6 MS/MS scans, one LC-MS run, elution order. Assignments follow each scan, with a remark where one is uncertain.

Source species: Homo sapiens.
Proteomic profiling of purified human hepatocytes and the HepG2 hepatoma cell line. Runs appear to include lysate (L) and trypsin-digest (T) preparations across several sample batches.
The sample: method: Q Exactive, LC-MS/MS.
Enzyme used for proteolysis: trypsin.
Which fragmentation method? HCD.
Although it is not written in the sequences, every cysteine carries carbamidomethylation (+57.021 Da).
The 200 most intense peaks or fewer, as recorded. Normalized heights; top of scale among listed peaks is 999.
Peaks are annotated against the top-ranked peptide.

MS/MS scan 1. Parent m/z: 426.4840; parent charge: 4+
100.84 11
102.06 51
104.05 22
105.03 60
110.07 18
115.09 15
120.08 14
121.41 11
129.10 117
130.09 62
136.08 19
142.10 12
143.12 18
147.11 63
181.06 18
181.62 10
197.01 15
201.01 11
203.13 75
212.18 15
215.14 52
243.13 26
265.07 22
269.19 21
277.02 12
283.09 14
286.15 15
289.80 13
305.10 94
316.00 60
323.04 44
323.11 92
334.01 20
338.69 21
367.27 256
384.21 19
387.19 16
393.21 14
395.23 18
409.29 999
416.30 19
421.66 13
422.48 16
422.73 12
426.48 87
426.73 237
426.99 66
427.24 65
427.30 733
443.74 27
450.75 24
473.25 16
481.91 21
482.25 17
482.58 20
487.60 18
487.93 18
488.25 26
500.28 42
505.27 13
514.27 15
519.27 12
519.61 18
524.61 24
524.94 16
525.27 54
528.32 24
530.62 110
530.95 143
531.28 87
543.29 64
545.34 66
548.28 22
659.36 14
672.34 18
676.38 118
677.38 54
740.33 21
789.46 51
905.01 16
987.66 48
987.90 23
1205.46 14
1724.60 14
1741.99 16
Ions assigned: y1 +K at 147.11; y3 +RL at 416.30; y4 +E at 545.34; y5 +M at 676.38; y5²⁺ at 338.69; y6 +L at 789.46; y6²⁺ at 395.23; y11³⁺ at 487.60; y12³⁺ +E at 530.62; b2 +IE at 243.13; b6²⁺ at 393.21; b8²⁺ +EL at 514.27; b11³⁺ +MER at 481.91; b12³⁺ +L at 519.61; y1-H2O at 129.10; y1-NH3 at 130.09; y4-NH3 at 528.32; y5-NH3 at 659.36; y7-H2O²⁺ at 450.75; b6-H2O²⁺ at 384.21; b8-H2O²⁺ at 505.27; a2 at 215.14; prec⁴⁺ at 426.48; int. EREK at 543.29; Imm-E at 102.06; Imm-M at 104.05; b11³⁺ iso1 at 482.25; b11³⁺ iso2 at 482.58; y12³⁺ iso1 at 530.95; y12³⁺ iso2 at 531.28; y5 iso1 at 677.38
Match: IEREKEELMERLK
ID confidence: almost certain
Modifications: none; Monoisotopic mass: 1701.9084 Da

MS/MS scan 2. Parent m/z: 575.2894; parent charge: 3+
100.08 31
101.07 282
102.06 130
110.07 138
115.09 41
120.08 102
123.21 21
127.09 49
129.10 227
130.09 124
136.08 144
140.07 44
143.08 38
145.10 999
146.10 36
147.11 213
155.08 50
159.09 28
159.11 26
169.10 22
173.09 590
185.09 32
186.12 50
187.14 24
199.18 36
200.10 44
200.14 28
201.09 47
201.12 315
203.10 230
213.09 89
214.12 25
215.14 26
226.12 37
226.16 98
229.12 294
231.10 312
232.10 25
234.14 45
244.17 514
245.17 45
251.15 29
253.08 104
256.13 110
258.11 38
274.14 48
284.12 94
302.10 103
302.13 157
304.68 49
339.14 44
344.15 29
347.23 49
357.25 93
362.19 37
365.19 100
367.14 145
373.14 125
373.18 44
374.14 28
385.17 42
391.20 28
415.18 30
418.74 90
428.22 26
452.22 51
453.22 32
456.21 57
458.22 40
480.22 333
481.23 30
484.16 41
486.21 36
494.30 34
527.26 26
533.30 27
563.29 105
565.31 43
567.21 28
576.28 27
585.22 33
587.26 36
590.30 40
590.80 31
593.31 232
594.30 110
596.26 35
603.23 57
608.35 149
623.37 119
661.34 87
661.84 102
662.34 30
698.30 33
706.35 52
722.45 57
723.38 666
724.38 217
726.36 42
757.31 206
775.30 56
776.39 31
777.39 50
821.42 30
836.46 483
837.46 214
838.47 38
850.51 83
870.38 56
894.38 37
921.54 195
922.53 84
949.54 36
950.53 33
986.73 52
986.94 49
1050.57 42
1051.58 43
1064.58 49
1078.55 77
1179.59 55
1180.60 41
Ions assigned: y1 +K at 147.11; y2 +P at 244.17; y3 +L at 357.25; y4 +H at 494.30; y5 +N at 608.35; y5²⁺ at 304.68; y6 +N[Deamidated] at 723.38; y6²⁺ at 362.19; y7 +I at 836.46; y7²⁺ at 418.74; y8 +I at 949.54; y9 +D at 1064.58; y10 +D at 1179.59; y10²⁺ at 590.30; y12²⁺ +AA at 661.34; y14²⁺ +TE at 776.39; b2 +TA at 173.09; b3 +T at 274.14; b8 at 775.30; y1-H2O at 129.10; y1-NH3 at 130.09; y2-H2O at 226.16; y6-NH3 at 706.35; b2-H2O at 155.08; b3-H2O at 256.13; b4-H2O at 385.17; b5-H2O at 456.21; b8-H2O at 757.31; b9-H2O at 870.38; a2 at 145.10; int. AA-CO at 115.09; int. AA at 143.08; int. EA at 201.09; int. DI-CO at 201.12; int. TE-CO at 203.10; int. TE-H2O at 213.09; int. DI at 229.12; int. TE at 231.10; int. HL at 251.15; int. AAD at 258.11; int. ATE-H2O at 284.12; int. ADD at 302.10; int. ATE at 302.13; int. DDI at 344.15; int. NHL at 365.19; int. N[Deamidated]NH at 367.14; int. AADD at 373.14; int. ADDI at 415.18; int. IN[Deamidated]NH at 480.22; Imm-E at 102.06; Imm-H at 110.07; a2 iso1 at 146.10; int. TE iso1 at 232.10; y2 iso1 at 245.17; int. AADD iso1 at 374.14; int. IN[Deamidated]NH iso1 at 481.23; y10²⁺ iso1 at 590.80; y6 iso1 at 724.38; y7 iso1 at 837.46; y7 iso2 at 838.47; y8 iso1 at 950.53; y10 iso1 at 1180.60
Match: TATEAADDIIN[Deamidated]NHLPK
ID confidence: almost certain
Modifications: deamidation on N11; Monoisotopic mass: 1722.8424 Da

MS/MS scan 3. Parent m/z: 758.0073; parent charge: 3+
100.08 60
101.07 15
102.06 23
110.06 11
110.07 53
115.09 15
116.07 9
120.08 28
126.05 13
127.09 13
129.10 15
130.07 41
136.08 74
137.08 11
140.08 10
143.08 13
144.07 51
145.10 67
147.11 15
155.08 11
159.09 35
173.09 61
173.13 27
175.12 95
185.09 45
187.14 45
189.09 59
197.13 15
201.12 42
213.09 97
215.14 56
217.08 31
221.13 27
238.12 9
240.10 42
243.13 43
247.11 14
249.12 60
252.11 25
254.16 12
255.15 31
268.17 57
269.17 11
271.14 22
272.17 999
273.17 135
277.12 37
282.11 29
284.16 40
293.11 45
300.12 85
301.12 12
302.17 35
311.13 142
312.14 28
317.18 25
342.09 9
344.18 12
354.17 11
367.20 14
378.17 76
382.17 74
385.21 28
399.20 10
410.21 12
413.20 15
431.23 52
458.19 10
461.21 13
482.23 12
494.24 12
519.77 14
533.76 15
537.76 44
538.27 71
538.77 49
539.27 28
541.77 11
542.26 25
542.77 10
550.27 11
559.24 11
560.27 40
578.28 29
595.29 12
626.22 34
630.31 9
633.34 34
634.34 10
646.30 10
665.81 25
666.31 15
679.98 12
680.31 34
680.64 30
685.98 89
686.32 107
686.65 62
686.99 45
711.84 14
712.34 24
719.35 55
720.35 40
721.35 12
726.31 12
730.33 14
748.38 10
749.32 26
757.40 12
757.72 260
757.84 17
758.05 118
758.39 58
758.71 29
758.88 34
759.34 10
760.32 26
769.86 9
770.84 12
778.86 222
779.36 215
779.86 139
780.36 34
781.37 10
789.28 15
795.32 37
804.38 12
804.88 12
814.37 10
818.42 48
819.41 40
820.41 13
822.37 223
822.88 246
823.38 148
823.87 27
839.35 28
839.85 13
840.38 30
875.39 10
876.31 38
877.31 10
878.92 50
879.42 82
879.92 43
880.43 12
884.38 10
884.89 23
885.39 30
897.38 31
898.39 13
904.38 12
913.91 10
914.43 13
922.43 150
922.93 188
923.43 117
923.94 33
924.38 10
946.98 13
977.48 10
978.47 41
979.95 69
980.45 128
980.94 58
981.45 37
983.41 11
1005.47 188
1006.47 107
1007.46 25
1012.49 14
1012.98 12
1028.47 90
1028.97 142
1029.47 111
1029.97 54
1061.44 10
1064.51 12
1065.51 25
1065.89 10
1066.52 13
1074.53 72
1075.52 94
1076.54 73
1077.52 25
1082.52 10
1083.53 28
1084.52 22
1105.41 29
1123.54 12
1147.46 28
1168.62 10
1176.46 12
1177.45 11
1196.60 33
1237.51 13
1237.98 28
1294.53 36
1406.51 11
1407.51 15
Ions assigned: y1 +R at 175.12; y5 at 633.34; y5²⁺ at 317.18; y9²⁺ at 533.76; y11²⁺ +TY at 665.81; y12²⁺ +E at 730.33; y13²⁺ +P at 778.86; y14²⁺ +S at 822.37; y15²⁺ +L at 878.92; y16²⁺ +S at 922.43; y17²⁺ +D at 979.95; y18²⁺ +P at 1028.47; y18³⁺ at 685.98; b2 +DT at 217.08; y13-H2O²⁺ at 769.86; y16-NH3²⁺ at 913.91; b9-H2O at 924.38; a2 at 189.09; Imm-Q at 101.07; Imm-E at 102.06; Imm-F at 120.08; Imm-Y at 136.08; Imm-Y iso1 at 137.08; y11²⁺ iso1 at 666.31; y18³⁺ iso1 at 686.32; y18³⁺ iso2 at 686.65; y13²⁺ iso1 at 779.36; y13²⁺ iso2 at 779.86; y14²⁺ iso1 at 822.88; y14²⁺ iso2 at 823.38; y14²⁺ iso3 at 823.87; y15²⁺ iso1 at 879.42; y15²⁺ iso2 at 879.92; y16²⁺ iso1 at 922.93; y16²⁺ iso2 at 923.43; y16²⁺ iso3 at 923.94; y17²⁺ iso1 at 980.45; y17²⁺ iso2 at 980.94; y17²⁺ iso3 at 981.45; y18²⁺ iso1 at 1028.97; y18²⁺ iso2 at 1029.47; y18²⁺ iso3 at 1029.97
Match: DTPDSLSPETYGNFDSQSRR
ID confidence: almost certain
Modifications: none; Monoisotopic mass: 2271.0040 Da

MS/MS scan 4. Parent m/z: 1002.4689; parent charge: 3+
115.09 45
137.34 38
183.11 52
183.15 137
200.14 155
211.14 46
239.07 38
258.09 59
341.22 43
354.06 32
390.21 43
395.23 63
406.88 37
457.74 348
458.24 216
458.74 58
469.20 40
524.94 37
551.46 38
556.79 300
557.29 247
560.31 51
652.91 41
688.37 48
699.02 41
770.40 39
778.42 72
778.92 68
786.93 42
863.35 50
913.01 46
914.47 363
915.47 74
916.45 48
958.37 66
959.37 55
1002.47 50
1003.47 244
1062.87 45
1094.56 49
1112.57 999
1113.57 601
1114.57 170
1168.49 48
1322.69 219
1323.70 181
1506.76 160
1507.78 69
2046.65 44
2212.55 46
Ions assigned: y3 +SQR at 390.21; y5 +GL at 560.31; y6 +Q at 688.37; y8 +PE at 914.47; y8²⁺ at 457.74; y10 +PT at 1112.57; y10²⁺ at 556.79; y12 +PI at 1322.69; y14 +PS at 1506.76; y10-H2O at 1094.56; b13-NH3 at 1168.49; a2 at 200.14; prec³⁺ at 1002.47; int. PI-CO at 183.15; int. PI at 211.14; int. PC at 258.09; int. PSPI at 395.23; int. PGAAGD at 469.20; y8²⁺ iso1 at 458.24; y10²⁺ iso1 at 557.29; y8 iso1 at 915.47; y10 iso1 at 1113.57; y10 iso2 at 1114.57; y12 iso1 at 1323.70
Match: QVPGAAGDSSEAN[Deamidated]GPCPSPIPTPEQGLSQR
ID confidence: about even
Other contenders: Q[Deamidated]VPGAAGDSSEANGPCPSPIPTPEQGLSQR (less likely)
Localization is not certain.

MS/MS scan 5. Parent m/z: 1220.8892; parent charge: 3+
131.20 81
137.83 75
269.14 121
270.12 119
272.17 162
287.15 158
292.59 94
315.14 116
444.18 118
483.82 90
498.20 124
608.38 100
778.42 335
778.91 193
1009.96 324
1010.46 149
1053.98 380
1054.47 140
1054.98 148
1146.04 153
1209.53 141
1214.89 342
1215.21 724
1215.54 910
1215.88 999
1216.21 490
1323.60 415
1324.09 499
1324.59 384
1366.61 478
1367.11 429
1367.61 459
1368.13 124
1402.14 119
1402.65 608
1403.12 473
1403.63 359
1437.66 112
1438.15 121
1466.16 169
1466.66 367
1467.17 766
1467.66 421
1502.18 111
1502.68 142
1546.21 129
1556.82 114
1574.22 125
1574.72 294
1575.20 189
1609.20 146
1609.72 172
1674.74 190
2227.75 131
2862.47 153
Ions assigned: y2 +PR at 272.17; y18²⁺ at 1009.96; y25²⁺ at 1366.61; y26²⁺ +A at 1402.14; y27²⁺ +A at 1437.66; y28²⁺ +G at 1466.16; b2 +QW at 315.14; b3 +E at 444.18; b4-NH3 at 498.20; b15-H2O at 1466.66; a2 at 287.15; prec-H2O³⁺ at 1214.89; prec-NH3³⁺ at 1215.21; y18²⁺ iso1 at 1010.46; prec-NH3³⁺ iso1 at 1215.54; prec-NH3³⁺ iso2 at 1215.88; prec-NH3³⁺ iso3 at 1216.21; y25²⁺ iso1 at 1367.11; y25²⁺ iso2 at 1367.61; b15-H2O iso1 at 1467.66
Match: QWEAGSAGAASPEELASPEERACPEEPAAPSPEPR
ID confidence: about even

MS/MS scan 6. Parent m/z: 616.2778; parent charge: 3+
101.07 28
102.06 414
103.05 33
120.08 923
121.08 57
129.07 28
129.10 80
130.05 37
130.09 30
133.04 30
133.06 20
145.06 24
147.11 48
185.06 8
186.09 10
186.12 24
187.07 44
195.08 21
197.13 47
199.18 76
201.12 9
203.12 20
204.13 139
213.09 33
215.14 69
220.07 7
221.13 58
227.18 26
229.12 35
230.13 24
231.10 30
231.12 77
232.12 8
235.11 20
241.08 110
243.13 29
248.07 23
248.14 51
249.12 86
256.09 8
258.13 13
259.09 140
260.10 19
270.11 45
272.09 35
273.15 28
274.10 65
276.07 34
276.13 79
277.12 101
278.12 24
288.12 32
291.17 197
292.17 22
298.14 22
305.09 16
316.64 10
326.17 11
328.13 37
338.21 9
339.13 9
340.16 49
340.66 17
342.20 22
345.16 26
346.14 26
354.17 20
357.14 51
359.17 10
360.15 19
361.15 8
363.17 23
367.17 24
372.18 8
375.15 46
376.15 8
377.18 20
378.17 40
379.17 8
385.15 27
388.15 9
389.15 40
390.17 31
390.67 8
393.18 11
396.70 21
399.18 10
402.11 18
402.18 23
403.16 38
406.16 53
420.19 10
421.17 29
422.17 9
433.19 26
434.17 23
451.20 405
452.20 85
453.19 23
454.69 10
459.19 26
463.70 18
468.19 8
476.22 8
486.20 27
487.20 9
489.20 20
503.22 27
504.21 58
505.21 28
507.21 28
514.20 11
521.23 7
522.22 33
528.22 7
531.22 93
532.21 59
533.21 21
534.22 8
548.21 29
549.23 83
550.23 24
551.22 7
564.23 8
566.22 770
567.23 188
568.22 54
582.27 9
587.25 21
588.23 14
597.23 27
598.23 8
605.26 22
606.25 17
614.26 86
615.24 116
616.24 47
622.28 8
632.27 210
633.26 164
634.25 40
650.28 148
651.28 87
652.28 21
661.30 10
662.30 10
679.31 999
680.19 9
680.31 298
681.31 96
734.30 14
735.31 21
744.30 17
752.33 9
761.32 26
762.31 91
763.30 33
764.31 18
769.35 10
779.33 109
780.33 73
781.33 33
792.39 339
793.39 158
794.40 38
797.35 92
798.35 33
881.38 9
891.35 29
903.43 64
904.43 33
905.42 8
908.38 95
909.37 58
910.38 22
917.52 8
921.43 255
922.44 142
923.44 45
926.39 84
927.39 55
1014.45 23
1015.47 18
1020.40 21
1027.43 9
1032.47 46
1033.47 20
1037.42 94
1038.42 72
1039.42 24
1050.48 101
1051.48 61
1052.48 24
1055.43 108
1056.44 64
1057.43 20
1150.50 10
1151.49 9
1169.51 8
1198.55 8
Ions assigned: y1 +K at 147.11; y2 +G at 204.13; y3 +S at 291.17; y4 +C at 451.20; y5 +D at 566.22; y6 +I at 679.31; y6²⁺ at 340.16; y7 +I at 792.39; y7²⁺ at 396.70; y8 +E at 921.43; y9 +E at 1050.48; b2 +QF at 276.13; b3 +S at 363.17; b4 +G at 420.19; b5 +E at 549.23; b6 +T at 650.28; b7 +F at 797.35; b8 +E at 926.39; b9 +E at 1055.43; y1-H2O at 129.10; y1-NH3 at 130.09; y2-H2O at 186.12; y3-H2O at 273.15; y4-H2O at 433.19; y4-NH3 at 434.17; y5-H2O at 548.21; y6-H2O at 661.30; y8-H2O at 903.43; y9-H2O at 1032.47; b2-H2O at 258.13; b3-H2O at 345.16; b3-NH3 at 346.14; b4-H2O at 402.18; b4-NH3 at 403.16; b5-H2O at 531.22; b6-H2O at 632.27; b7-H2O at 779.33; b7-NH3 at 780.33; b8-H2O at 908.38; b9-H2O at 1037.42; b10-H2O at 1150.50; b10-NH3 at 1151.49; a1 at 101.07; a2 at 248.14; a5 at 521.23; a6 at 622.28; a7 at 769.35; int. SG at 145.06; int. GE at 187.07; int. II-CO at 199.18; int. ID-CO at 201.12; int. ET-H2O at 213.09; int. EI-CO at 215.14; int. CS-CO at 220.07; int. TF-CO at 221.13; int. II at 227.18; int. ID at 229.12; int. ET at 231.10; int. FS at 235.11; int. EE-H2O at 241.08; int. EI at 243.13; int. CS at 248.07; int. TF at 249.12; int. SGE-H2O at 256.09; int. EE at 259.09; int. GET-H2O at 270.11; int. SGE at 274.10; int. DC at 276.07; int. FE at 277.12; int. GET at 288.12; int. CSG at 305.09; int. IID at 342.20; int. EEI-H2O at 354.17; int. ETF-H2O at 360.15; int. EEI at 372.18; int. SGET at 375.15; int. ETF at 378.17; int. FEE-H2O at 388.15; int. IDC at 389.15; int. FEE at 406.16; int. FSGE at 421.17; Imm-E at 102.06; Imm-F at 120.08; Imm-C(cam) at 133.04; Imm-F iso1 at 121.08; int. EE iso1 at 260.10; int. FE iso1 at 278.12; y3 iso1 at 292.17; y6²⁺ iso1 at 340.66; int. ETF-H2O iso1 at 361.15; int. ETF iso1 at 379.17; y4 iso1 at 452.20; y5 iso1 at 567.23; b6 iso1 at 651.28; b6 iso2 at 652.28; y6 iso1 at 680.31; y6 iso2 at 681.31; b7-NH3 iso1 at 781.33; y7 iso1 at 793.39; y7 iso2 at 794.40; b7 iso1 at 798.35; y8-H2O iso1 at 904.43; y8-H2O iso2 at 905.42; b8-H2O iso1 at 909.37; b8-H2O iso2 at 910.38; y8 iso1 at 922.44; y8 iso2 at 923.44; b8 iso1 at 927.39; y9-H2O iso1 at 1033.47; b9-H2O iso1 at 1038.42; b9-H2O iso2 at 1039.42; y9 iso1 at 1051.48; y9 iso2 at 1052.48; b9 iso1 at 1056.44
Match: QFSGETFEEIIDCSGK
ID confidence: almost certain
Modifications: only the fixed ones; Monoisotopic mass: 1845.8091 Da